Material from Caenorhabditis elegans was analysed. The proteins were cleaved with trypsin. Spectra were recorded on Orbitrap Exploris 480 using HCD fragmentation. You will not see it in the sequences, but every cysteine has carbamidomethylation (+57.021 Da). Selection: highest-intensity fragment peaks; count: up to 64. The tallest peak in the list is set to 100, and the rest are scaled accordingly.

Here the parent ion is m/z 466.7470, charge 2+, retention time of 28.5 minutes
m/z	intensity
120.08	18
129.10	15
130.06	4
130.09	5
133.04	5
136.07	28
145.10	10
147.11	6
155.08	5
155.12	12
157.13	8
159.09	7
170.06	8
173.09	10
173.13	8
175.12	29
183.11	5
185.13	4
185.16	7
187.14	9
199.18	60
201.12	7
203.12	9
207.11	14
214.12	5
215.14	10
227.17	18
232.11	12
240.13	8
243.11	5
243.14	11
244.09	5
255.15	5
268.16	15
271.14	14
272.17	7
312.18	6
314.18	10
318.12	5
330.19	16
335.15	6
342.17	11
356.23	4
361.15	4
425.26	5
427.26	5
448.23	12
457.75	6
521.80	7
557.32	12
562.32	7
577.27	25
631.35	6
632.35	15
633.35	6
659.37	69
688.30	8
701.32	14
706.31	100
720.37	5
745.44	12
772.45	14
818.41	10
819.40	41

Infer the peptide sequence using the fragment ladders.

With m/z 466.7470 and charge 2+, the precursor has a neutral mass of 931.479 Da.

The y series is read from the C-terminus and starts from water plus a proton (19.018):
y1 175.12: +156.10 = R
y2 335.15: +160.03 = C(+57.02)
y3 448.23: +113.08 = L/I
y4 577.27: +129.04 = E
y5 706.31: +129.04 = E
y6 819.40: +113.09 = L/I
What remains between the final y ion and the whole peptide (MH+)? 113.09 = L/I

Match: ILEELCR, calculated mass 931.480 Da. Caveat: nothing in these steps tells L from I.

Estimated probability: 99%
Interpreted peaks:
mz,ion
706.31,y5
199.18,a2
819.40,y6
175.12,y1
577.27,y4
227.17,b2
448.23,y3
688.30,y5-H2O
335.15,y2
318.12,y2-NH3
133.04,imm C(cam)